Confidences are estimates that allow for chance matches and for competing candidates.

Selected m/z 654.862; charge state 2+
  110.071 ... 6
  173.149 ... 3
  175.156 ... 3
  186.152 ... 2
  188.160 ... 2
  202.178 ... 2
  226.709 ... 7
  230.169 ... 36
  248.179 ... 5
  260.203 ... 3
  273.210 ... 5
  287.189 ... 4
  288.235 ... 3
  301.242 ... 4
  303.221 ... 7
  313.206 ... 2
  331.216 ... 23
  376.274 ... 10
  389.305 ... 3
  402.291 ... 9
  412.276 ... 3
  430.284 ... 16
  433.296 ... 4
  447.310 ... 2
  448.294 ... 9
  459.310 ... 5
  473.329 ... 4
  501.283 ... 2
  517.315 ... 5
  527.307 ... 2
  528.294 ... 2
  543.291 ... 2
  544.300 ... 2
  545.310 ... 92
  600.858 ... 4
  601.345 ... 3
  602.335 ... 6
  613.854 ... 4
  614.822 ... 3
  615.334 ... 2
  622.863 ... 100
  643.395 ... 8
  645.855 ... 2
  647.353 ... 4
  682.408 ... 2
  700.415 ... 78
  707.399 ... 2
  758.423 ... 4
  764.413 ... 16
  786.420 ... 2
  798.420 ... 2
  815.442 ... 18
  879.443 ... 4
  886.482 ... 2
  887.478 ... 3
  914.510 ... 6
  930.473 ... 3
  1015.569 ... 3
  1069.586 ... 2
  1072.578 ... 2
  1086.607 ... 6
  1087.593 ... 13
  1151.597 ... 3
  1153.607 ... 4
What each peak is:
| m/z | ion |
|---|---|
| 376.274 | y1+ |
| 707.399 | y4+ |
| 764.413 | y5+ |
| 879.443 | y6+ |
| 331.216 | b1+ |
| 430.284 | b2+ |
| 545.310 | b3+ |
| 602.335 | b4+ |
| 786.420 | b6+ |
| 459.310 | y2-CH4SO+ |
| 643.395 | y4-CH4SO+ |
| 700.415 | y5-CH4SO+ |
| 815.442 | y6-CH4SO+ |
| 914.510 | y7-CH4SO+ |
| 412.276 | b2-H2O+ |
| 527.307 | b3-H2O+ |
| 303.221 | a1+ |
| 402.291 | a2+ |
| 517.315 | a3+ |
| 758.423 | a6+ |
| 622.863 | p-CH4SO++ |
| 645.855 | p-H2O++ |
| 230.169 | cleaved tag |
Call: [TMT6plex]-TVDGPSM[Oxidation]K[TMT6plex] - 99%
Intensity explained: 76%; Cleavages seen: 6 of 7; Order taken from the database: P5-S6

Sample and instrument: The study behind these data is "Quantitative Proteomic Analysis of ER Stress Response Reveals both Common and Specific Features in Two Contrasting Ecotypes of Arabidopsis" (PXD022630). Sample: Arabidopsis thaliana. Recorded for this sample: material: whole seedlings. Proteolysis: trypsin. Setup: Q Exactive, HCD.